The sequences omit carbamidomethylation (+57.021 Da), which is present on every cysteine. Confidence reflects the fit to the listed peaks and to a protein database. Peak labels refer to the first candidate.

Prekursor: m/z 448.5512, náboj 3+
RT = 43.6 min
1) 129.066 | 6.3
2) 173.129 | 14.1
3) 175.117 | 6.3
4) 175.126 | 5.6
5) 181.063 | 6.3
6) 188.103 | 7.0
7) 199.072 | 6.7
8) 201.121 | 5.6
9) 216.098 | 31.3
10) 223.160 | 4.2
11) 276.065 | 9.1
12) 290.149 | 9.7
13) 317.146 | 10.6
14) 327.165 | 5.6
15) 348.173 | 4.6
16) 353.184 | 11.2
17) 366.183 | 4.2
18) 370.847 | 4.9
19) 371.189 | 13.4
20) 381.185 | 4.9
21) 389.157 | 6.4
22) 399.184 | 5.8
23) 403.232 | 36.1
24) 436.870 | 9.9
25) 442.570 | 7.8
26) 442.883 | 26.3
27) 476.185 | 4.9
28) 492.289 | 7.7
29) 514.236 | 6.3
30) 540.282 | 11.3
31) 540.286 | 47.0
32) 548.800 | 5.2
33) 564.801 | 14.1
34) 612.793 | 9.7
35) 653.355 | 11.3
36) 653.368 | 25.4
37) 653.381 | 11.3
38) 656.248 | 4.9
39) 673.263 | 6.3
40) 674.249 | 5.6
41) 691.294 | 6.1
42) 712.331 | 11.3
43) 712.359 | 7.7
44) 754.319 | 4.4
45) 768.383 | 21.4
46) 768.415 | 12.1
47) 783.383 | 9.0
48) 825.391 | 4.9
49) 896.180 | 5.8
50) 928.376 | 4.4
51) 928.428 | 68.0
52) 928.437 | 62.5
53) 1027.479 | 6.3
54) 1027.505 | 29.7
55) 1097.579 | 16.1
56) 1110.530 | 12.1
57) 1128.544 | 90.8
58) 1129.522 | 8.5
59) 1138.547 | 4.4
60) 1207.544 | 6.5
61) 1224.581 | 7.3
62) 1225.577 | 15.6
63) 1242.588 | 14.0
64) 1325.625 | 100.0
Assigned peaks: 175.117 (y1 +R); 290.149 (y2 +D); 403.232 (y3 +L); 540.286 (y4 +H); 653.368 (y5 +I); 768.415 (y6 +D); 928.428 (y7 +C); 1027.505 (y8 +V); 1128.544 (y9 +T); 1242.588 (y10 +N); 216.098 (b2 +TN); 317.146 (b3 +T); 1110.530 (y9-H2O); 1224.581 (y10-H2O); 1225.577 (y10-NH3); 612.793 (y10-H2O^2); 199.072 (b2-NH3); 399.184 (b4-NH3); 673.263 (b6-H2O); 674.249 (b6-NH3); 188.103 (a2); 442.883 (precursor-NH3^3); 173.129 (TV-CO internal); 201.121 (TV internal); 276.065 (CD internal)
Matches:
#1 TNTVCDIHLDR	confident, 99%
Theoretical neutral mass: 1342.6299 Da | Precursor mass error: +1.4 ppm | Share of listed intensity explained: 53% | Bonds covered: 10 of 10 | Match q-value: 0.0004 | Organism: Fasciola hepatica | Observed mass: 1342.632 Da

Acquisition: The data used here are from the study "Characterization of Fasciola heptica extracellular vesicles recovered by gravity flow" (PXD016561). Derived from Fasciola hepatica. Recorded for this sample: material: extracellular vesicles from excretory-secretory products; time: adult stage, 5 h culture; extract: gravity flow dialysis isolation. The enzyme used for digestion was trypsin.